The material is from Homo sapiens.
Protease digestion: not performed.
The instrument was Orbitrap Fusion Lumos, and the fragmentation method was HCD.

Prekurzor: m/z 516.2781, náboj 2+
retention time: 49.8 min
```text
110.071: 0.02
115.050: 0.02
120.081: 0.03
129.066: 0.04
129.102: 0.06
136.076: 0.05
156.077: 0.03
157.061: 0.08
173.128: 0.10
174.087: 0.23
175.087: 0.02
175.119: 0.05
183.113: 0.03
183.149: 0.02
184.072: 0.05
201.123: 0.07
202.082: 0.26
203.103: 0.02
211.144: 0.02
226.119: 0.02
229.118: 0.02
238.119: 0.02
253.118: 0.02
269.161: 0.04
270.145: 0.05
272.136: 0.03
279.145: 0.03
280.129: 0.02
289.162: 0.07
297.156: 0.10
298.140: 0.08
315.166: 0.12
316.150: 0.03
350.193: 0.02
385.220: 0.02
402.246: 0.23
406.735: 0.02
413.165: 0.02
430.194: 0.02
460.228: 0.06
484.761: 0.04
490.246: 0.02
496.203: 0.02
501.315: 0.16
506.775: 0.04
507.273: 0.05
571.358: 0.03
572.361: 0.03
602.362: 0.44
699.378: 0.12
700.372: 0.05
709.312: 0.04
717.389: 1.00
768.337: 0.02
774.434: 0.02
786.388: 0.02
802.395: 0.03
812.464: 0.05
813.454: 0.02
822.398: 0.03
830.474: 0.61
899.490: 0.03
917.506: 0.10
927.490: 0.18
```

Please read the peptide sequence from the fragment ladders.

In neutral form, the 2+ precursor at m/z 516.2781 has a mass of 1030.542 Da.

y series, read from the C-terminus, beginning at water plus a proton (19.018):
y1 175.119: +156.101 = R
y2 289.162: +114.043 = N
y3 402.246: +113.084 = L/I
y4 501.315: +99.069 = V
y5 602.362: +101.047 = T
y6 717.389: +115.027 = D
y7 830.474: +113.085 = L/I
y8 917.506: +87.032 = S
The gap from the last y ion to the whole peptide (MH+) is 114.04, which corresponds to N

Reading from the N-terminal end, the b series starts at a proton (1.007):
b2 202.082: +201.075 = a gap that could be N + S
b3 315.166: +113.084 = L/I
b4 430.194: +115.028 = D

The sequence assigned to this spectrum is NSLDTVLNR, and its computed mass is 1030.541 Da. The mass differences alone cannot distinguish L from I.

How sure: 99%
Fragment assignments: 717.389 = y6+; 830.474 = y7+; 602.362 = y5+; 202.082 = b2+; 174.087 = a2+; 402.246 = y3+; 501.315 = y4+; 315.166 = b3+; 699.378 = y6-H2O+; 917.506 = y8+; 297.156 = b3-H2O+; 173.128 = internal SL-CO; 298.140 = b3-NH3+; 289.162 = y2+; 201.123 = internal SL; 175.119 = y1+; 812.464 = y7-H2O+; 184.072 = b2-H2O+; 507.273 = prec-H2O++; 899.490 = y8-H2O+; 316.150 = internal SLD; 272.136 = y2-NH3+; 183.113 = internal SL-H2O; 385.220 = y3-NH3+; 430.194 = b4+; 406.735 = y7-H2O++; 813.454 = y7-NH3+; 413.165 = b4-NH3+; 350.193 = y6-H2O++; 229.118 = internal LD